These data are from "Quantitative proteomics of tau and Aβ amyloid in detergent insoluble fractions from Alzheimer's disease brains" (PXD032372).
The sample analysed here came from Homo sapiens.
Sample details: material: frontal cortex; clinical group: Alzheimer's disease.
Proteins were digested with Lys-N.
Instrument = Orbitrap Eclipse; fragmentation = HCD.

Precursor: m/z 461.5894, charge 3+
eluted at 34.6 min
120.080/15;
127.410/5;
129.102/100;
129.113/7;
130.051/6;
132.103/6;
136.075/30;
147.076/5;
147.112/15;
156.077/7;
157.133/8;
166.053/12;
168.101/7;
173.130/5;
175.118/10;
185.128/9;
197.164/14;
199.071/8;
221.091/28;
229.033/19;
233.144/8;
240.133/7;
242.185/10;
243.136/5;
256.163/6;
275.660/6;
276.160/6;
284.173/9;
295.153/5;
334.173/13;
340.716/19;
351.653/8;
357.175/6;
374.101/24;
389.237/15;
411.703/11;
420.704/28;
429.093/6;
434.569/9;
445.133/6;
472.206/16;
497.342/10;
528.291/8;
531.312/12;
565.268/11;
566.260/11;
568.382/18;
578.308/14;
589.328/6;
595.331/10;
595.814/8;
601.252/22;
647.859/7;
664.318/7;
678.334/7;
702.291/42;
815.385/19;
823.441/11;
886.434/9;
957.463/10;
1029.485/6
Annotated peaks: 175.118 -> y1+ | 472.206 -> y3+ | 601.252 -> y4+ | 702.291 -> y5+ | 351.653 -> y5++ | 815.385 -> y6+ | 886.434 -> y7+ | 957.463 -> y8+ | 242.185 -> b2+ | 497.342 -> b5+ | 568.382 -> b6+ | 295.153 -> y2-NH3+ | 595.814 -> b11-H2O++ | 129.113 -> R immonium
Best candidate: KILAAALTEC(+57.02)HR
Estimated probability: 0.99
Close rivals: none in contention
Modifications: carbamidomethylation on C10 | Elemental formula: C59H103N19O17S | Monoisotopic mass: 1381.7500 Da | Precursor error: -2.6 ppm | Matched intensity: 25% | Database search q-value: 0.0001 | Species: Homo sapiens | Neutral mass: 1381.746 Da | Residues the ladder does not order: K1-I2, L3-A4, C10-H11